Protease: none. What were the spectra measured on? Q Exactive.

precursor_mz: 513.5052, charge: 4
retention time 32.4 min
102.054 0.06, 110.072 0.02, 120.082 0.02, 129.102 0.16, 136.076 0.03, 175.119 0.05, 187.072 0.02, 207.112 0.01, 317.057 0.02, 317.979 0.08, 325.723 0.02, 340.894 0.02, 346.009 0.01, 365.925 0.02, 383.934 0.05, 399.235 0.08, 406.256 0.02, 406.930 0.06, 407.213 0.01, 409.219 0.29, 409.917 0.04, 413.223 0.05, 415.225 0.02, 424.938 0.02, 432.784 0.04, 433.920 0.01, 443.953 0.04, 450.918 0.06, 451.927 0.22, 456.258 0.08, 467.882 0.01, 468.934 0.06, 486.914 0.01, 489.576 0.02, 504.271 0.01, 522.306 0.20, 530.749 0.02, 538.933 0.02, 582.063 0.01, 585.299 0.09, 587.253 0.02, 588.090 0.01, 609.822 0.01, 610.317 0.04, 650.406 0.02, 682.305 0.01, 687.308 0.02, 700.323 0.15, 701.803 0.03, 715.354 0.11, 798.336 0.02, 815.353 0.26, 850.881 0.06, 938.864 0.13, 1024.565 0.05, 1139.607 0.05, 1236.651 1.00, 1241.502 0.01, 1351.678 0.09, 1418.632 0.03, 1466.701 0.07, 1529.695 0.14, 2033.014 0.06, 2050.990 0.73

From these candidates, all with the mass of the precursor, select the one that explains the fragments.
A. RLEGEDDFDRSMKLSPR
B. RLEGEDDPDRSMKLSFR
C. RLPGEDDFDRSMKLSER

RLEGEDDPDRSMKLSFR (B).

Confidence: 99%
Assignments: 102.054 imm. E, 120.082 imm. F, 175.119 y1, 187.072 internal-EG, 399.235 b3, 409.219 y3, 456.258 b4, 467.882 b12+++, 489.576 y12+++, 504.271 y8-NH3++, 522.306 y4, 585.299 b5, 609.822 y10-H2O++, 610.317 y10-NH3++, 650.406 y5, 682.305 b6-H2O, 700.323 b6, 715.354 internal-PDRSMK, 798.336 b7-NH3, 815.353 b7, 1024.565 y8, 1139.607 y9, 1236.651 y10, 1351.678 y11, 1466.701 y12, 1529.695 b13, 2050.990 p